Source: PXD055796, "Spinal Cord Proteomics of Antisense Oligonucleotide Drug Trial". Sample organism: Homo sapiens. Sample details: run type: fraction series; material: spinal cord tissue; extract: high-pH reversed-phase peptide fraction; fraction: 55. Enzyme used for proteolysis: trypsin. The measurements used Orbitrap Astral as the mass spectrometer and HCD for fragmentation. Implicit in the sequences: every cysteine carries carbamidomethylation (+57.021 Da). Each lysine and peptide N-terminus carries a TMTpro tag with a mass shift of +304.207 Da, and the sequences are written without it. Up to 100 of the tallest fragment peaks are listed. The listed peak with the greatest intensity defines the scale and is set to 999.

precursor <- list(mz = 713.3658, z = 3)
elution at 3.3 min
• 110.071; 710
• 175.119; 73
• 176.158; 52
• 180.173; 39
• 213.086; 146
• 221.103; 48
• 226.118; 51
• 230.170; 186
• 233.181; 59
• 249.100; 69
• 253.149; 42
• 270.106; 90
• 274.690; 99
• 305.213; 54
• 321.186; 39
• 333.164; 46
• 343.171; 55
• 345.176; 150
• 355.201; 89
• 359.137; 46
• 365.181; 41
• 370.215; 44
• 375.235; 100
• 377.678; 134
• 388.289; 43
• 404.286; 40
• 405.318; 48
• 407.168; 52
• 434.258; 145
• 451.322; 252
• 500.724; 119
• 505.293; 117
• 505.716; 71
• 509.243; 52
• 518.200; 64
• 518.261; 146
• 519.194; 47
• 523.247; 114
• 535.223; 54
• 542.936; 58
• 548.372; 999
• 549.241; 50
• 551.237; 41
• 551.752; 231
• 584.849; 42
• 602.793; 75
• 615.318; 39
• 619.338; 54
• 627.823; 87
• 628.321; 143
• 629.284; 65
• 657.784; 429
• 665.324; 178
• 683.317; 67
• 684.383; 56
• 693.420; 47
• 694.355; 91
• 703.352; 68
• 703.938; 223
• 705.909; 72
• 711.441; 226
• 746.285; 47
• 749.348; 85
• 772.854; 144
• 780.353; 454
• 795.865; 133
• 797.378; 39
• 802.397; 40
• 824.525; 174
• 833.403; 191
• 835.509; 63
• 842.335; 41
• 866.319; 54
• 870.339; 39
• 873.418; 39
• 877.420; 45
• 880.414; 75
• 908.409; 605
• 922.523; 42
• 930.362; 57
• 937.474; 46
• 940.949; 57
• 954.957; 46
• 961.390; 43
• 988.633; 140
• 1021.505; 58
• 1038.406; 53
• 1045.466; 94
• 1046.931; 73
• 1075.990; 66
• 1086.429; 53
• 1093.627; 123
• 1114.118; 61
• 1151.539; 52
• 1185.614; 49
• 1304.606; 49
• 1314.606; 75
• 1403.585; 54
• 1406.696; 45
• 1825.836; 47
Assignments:
* 451.322 = y1
* 548.372 = y2
* 274.690 = y2 2+
* 711.441 = y3
* 824.525 = y4
* 1093.627 = y7
* 434.258 = b1
* 505.293 = b2
* 665.324 = b3
* 780.353 = b4
* 908.409 = b5
* 1045.466 = b6
* 523.247 = b6 2+
* 551.752 = b7 2+
* 657.784 = b9 2+
* 795.865 = b11 2+
* 922.523 = y5-NH3
* 880.414 = a5
* 213.086 = internal PD
* 270.106 = internal GPD
* 407.168 = internal HGPD
* 110.071 = imm H
* 305.213 = cleaved tag
Rank 1: EACDQHGPDLYPK
Probability correct: 99%
PTMs: only the fixed ones | Chemical formula: C81[13C]14H146N20[15N]4O29S | Error: -0.2 ppm | Bonds covered: 11 of 12 | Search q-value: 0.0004 | Taxon: Homo sapiens | Observed mass: 2137.076 Da